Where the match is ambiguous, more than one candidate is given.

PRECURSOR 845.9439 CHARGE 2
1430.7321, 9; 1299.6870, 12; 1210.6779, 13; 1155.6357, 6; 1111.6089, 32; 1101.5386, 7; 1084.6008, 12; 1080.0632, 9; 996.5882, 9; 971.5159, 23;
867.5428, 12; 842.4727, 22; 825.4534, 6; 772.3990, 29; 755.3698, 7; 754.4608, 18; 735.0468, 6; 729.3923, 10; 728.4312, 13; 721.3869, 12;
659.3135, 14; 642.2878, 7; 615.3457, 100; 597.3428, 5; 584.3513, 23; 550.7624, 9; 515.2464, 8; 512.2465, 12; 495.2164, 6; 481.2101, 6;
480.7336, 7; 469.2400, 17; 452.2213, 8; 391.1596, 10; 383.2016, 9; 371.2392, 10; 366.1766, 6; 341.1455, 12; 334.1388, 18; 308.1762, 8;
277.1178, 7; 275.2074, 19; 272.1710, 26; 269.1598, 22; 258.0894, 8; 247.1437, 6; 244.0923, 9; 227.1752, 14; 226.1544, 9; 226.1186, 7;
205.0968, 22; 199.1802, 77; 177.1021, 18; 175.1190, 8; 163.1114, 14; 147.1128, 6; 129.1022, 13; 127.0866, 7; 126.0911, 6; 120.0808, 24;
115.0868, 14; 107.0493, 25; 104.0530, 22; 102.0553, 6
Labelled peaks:
147.1128  y1 +K
275.2074  y2 +K
615.3457  y5 +PQD
728.4312  y6 +L
842.4727  y7 +N
971.5159  y8 +E
1084.6008  y9 +L
1155.6357  y10 +A
1299.6870  y12 +GS
1430.7321  y13 +M
129.1022  y1-H2O
825.4534  y7-NH3
341.1455  internal PQD
469.2400  internal PQDK
102.0553  immonium E
104.0530  immonium M
120.0808  immonium F
Proposed peptides:
* FLMGSALENLPQDKK, 99%
Mods: none
Monoisotopic mass: 1689.8760 Da
Error: -1.6 ppm
Protein: Probable adenylyltransferase/sulfurtransferase MoeZ (SCO5178, Q9FCL0)
Position in protein: 331-345

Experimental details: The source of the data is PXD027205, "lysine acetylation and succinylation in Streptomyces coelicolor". Organism: Streptomyces coelicolor. Experimental condition: strain: M145; material: mycelium cells; medium: TSB with 50 mM glucose; time: log phase, 2 days. Digested with trypsin. The mass spectrometer used was Q Exactive HF-X, with HCD as the fragmentation method.